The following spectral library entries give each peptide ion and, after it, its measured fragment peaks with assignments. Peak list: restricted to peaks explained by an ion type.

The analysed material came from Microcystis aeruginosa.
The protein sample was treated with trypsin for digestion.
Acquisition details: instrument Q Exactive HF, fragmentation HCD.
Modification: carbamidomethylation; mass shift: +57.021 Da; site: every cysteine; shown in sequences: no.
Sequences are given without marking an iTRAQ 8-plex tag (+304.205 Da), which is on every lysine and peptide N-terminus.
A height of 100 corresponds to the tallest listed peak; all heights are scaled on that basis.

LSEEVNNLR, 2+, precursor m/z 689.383
MZ 102.055, rel_int 18, annotation immonium E
MZ 112.087, rel_int 12, annotation immonium R-NH3
MZ 158.092, rel_int 22, annotation y1-NH3
MZ 175.119, rel_int 100, annotation y1
MZ 271.176, rel_int 11, annotation y2-NH3
MZ 288.203, rel_int 22, annotation y2
MZ 390.297, rel_int 15, annotation a1
MZ 418.293, rel_int 60, annotation b1
MZ 499.259, rel_int 8, annotation y4-NH3
MZ 505.327, rel_int 12, annotation b2
MZ 615.360, rel_int 27, annotation y5
MZ 634.372, rel_int 10, annotation b3
MZ 680.876, rel_int 7, annotation precursor-NH3^2
MZ 744.401, rel_int 19, annotation y6
MZ 763.413, rel_int 26, annotation b4
MZ 862.476, rel_int 6, annotation b5
MZ 873.443, rel_int 12, annotation y7
MZ 874.441, rel_int 13, annotation y7 M+1
MZ 960.474, rel_int 61, annotation y8
MZ 976.516, rel_int 7, annotation b6
MZ 1090.565, rel_int 7, annotation b7
Probability: 0.99

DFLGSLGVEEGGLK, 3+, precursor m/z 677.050
MZ 102.055, rel_int 17, annotation immonium E
MZ 240.135, rel_int 4, annotation LGS-H2O internal
MZ 258.145, rel_int 5, annotation LGS internal
MZ 305.209, rel_int 24, annotation tag ion
MZ 420.237, rel_int 34, annotation b1
MZ 451.315, rel_int 100, annotation y1
MZ 539.310, rel_int 5, annotation a2
MZ 564.400, rel_int 15, annotation y2
MZ 567.306, rel_int 27, annotation b2
MZ 621.422, rel_int 13, annotation y3
MZ 652.395, rel_int 5, annotation a3
MZ 661.418, rel_int 8, annotation y4-NH3
MZ 680.387, rel_int 18, annotation b3
MZ 737.410, rel_int 17, annotation b4
MZ 789.473, rel_int 5, annotation y5-H2O
MZ 796.444, rel_int 6, annotation y13-H2O^2
MZ 806.432, rel_int 30, annotation b5-H2O
MZ 824.446, rel_int 27, annotation b5
MZ 918.516, rel_int 5, annotation y6-H2O
MZ 919.507, rel_int 13, annotation b6-H2O
MZ 936.529, rel_int 7, annotation y6
MZ 937.521, rel_int 13, annotation b6
MZ 994.548, rel_int 44, annotation b7
MZ 1093.615, rel_int 6, annotation b8
Probability: 0.99

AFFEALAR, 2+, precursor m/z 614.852
MZ 102.055, rel_int 14, annotation immonium E
MZ 112.087, rel_int 12, annotation immonium R-NH3
MZ 157.108, rel_int 5, annotation y1-H2O
MZ 158.092, rel_int 27, annotation y1-NH3
MZ 175.119, rel_int 100, annotation y1
MZ 229.130, rel_int 20, annotation y2-NH3
MZ 246.156, rel_int 9, annotation y2
MZ 342.215, rel_int 8, annotation y3-NH3
MZ 348.155, rel_int 21, annotation FEA internal
MZ 348.250, rel_int 9, annotation a1
MZ 359.239, rel_int 9, annotation y3
MZ 376.246, rel_int 67, annotation b1
MZ 413.249, rel_int 6, annotation y4-NH3
MZ 424.188, rel_int 6, annotation FFE internal
MZ 430.277, rel_int 52, annotation y4
MZ 495.220, rel_int 12, annotation FFEA internal
MZ 495.318, rel_int 8, annotation a2
MZ 523.315, rel_int 24, annotation b2
MZ 541.316, rel_int 4, annotation y5-H2O
MZ 559.320, rel_int 13, annotation y5
MZ 642.387, rel_int 5, annotation a3
MZ 670.379, rel_int 16, annotation b3
MZ 706.387, rel_int 21, annotation y6
MZ 799.428, rel_int 25, annotation b4
MZ 853.457, rel_int 38, annotation y7
MZ 870.460, rel_int 23, annotation b5
Probability: 0.99

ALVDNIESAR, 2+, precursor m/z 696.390
MZ 102.055, rel_int 18, annotation immonium E
MZ 112.087, rel_int 11, annotation immonium R-NH3
MZ 157.108, rel_int 5, annotation y1-H2O
MZ 158.092, rel_int 30, annotation y1-NH3
MZ 175.119, rel_int 100, annotation y1
MZ 229.129, rel_int 11, annotation y2-NH3
MZ 246.155, rel_int 4, annotation y2
MZ 316.160, rel_int 10, annotation y3-NH3
MZ 333.188, rel_int 42, annotation y3
MZ 348.249, rel_int 6, annotation a1
MZ 376.244, rel_int 42, annotation b1
MZ 462.233, rel_int 4, annotation y4
MZ 489.327, rel_int 22, annotation b2
MZ 588.395, rel_int 17, annotation b3
MZ 671.353, rel_int 5, annotation y6-H2O
MZ 672.333, rel_int 14, annotation y6-NH3
MZ 689.355, rel_int 85, annotation y6
MZ 703.423, rel_int 29, annotation b4
MZ 804.379, rel_int 5, annotation y7
MZ 817.467, rel_int 27, annotation b5
MZ 903.445, rel_int 6, annotation y8
MZ 1016.538, rel_int 11, annotation y9
MZ 1059.580, rel_int 4, annotation b7
Probability: 0.99

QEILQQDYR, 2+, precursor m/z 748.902
MZ 101.071, rel_int 8, annotation immonium Q
MZ 102.055, rel_int 6, annotation immonium E
MZ 112.087, rel_int 5, annotation immonium R-NH3
MZ 136.076, rel_int 28, annotation immonium Y
MZ 158.092, rel_int 11, annotation y1-NH3
MZ 175.119, rel_int 43, annotation y1
MZ 305.209, rel_int 21, annotation tag ion
MZ 321.156, rel_int 7, annotation y2-NH3
MZ 338.182, rel_int 100, annotation y2
MZ 405.272, rel_int 5, annotation a1
MZ 433.267, rel_int 23, annotation b1
MZ 453.208, rel_int 3, annotation y3
MZ 534.318, rel_int 4, annotation a2
MZ 562.308, rel_int 21, annotation b2
MZ 581.270, rel_int 4, annotation y4
MZ 647.403, rel_int 4, annotation a3
MZ 675.390, rel_int 11, annotation b3
MZ 709.322, rel_int 5, annotation y5
MZ 788.475, rel_int 5, annotation b4
MZ 822.407, rel_int 9, annotation y6
MZ 935.491, rel_int 8, annotation y7
MZ 1064.541, rel_int 9, annotation y8
MZ 1159.610, rel_int 5, annotation b7
Probability: 0.99

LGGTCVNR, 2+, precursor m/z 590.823
MZ 112.087, rel_int 19, annotation immonium R-NH3
MZ 133.043, rel_int 13, annotation immonium C(cam)
MZ 157.108, rel_int 6, annotation y1-H2O
MZ 158.092, rel_int 24, annotation y1-NH3
MZ 175.119, rel_int 100, annotation y1
MZ 272.134, rel_int 21, annotation y2-NH3
MZ 289.162, rel_int 9, annotation y2
MZ 376.130, rel_int 5, annotation GGTC internal
MZ 388.233, rel_int 9, annotation y3
MZ 390.297, rel_int 11, annotation a1
MZ 418.293, rel_int 41, annotation b1
MZ 447.322, rel_int 8, annotation a2
MZ 475.315, rel_int 25, annotation b2
MZ 532.339, rel_int 7, annotation b3
MZ 548.259, rel_int 8, annotation y4
MZ 615.371, rel_int 6, annotation b4-H2O
MZ 633.383, rel_int 7, annotation b4
MZ 649.307, rel_int 5, annotation y5
MZ 706.329, rel_int 16, annotation y6
MZ 745.335, rel_int 8, annotation y7-H2O
MZ 746.323, rel_int 9, annotation y7-NH3
MZ 763.351, rel_int 85, annotation y7
MZ 793.411, rel_int 10, annotation b5
Probability: 0.99